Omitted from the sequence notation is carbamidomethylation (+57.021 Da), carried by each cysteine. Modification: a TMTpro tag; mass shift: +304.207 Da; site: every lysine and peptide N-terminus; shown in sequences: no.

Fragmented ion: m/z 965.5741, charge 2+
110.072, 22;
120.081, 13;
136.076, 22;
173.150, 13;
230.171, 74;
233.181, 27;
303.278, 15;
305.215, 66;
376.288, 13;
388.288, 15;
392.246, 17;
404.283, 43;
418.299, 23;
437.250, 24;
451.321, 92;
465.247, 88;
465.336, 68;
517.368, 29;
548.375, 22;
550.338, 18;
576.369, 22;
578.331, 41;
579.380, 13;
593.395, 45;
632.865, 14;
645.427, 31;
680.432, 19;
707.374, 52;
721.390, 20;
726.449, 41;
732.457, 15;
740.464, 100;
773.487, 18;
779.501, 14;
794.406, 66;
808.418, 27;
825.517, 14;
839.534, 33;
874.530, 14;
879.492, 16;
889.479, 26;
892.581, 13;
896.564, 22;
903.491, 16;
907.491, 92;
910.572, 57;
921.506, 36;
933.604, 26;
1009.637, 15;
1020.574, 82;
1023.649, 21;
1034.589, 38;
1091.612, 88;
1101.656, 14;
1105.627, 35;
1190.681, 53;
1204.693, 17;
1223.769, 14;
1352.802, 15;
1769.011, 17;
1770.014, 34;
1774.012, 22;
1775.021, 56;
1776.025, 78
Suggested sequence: no reliable match
Measured neutral mass: 1929.134 Da

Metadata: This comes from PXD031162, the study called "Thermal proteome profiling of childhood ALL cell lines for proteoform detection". This one is from Homo sapiens. Recorded for this sample: material: cells; health: childhood B cell precursor acute lymphoblastic leukemia; extract: soluble protein after heat treatment; fraction: 56. Digested with trypsin. Which instrument and fragmentation? Q Exactive HF and HCD.